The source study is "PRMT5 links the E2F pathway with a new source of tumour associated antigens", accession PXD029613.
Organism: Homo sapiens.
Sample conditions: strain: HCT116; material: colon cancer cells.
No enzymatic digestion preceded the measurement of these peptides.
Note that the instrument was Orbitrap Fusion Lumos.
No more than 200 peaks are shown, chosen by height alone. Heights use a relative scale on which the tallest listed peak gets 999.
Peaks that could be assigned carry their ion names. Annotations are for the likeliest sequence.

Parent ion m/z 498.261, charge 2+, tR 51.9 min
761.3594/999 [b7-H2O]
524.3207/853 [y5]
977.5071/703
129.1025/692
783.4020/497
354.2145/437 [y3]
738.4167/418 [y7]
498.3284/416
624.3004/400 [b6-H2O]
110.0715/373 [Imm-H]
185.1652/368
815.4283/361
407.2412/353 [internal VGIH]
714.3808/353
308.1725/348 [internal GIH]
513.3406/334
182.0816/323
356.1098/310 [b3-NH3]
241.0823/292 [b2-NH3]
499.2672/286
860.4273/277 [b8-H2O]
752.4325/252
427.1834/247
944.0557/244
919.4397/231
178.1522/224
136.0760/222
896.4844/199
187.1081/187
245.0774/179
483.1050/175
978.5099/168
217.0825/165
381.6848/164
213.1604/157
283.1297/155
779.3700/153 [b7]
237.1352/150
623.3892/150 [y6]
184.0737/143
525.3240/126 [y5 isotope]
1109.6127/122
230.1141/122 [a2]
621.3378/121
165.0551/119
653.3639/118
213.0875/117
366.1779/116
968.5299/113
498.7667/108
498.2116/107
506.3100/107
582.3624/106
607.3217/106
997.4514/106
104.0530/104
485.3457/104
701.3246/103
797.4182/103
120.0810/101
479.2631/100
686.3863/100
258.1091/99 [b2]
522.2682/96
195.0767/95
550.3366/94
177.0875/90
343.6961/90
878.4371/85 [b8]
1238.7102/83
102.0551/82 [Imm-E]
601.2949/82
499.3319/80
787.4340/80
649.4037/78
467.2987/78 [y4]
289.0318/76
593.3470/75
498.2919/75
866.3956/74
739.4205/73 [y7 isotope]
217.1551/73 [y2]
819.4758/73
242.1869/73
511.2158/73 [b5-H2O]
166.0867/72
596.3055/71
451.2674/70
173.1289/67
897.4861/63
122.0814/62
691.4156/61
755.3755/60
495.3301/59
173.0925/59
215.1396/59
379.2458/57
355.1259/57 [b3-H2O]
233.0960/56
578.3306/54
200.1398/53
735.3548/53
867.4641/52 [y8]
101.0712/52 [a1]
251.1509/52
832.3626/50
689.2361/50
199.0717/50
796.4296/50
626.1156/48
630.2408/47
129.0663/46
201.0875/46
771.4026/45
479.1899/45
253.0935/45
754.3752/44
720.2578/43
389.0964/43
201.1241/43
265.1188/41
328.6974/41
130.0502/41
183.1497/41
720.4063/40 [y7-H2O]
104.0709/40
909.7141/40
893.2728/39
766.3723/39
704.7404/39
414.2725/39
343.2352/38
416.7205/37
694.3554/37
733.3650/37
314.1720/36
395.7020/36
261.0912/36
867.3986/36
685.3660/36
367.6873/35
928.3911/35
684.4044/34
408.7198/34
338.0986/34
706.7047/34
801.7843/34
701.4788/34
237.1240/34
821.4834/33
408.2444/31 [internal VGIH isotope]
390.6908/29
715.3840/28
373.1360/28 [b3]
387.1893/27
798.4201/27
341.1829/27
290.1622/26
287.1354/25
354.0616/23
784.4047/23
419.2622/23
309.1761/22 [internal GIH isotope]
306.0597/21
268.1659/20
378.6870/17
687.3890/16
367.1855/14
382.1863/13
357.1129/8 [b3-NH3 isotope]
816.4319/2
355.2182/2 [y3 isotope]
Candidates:
* QEDVGIHVV [99%]
Chemical formula: C43H70N12O15
Calculated mass: 994.5084 Da
Explained intensity: 31%
Backbone bonds with an ion: 8 of 8
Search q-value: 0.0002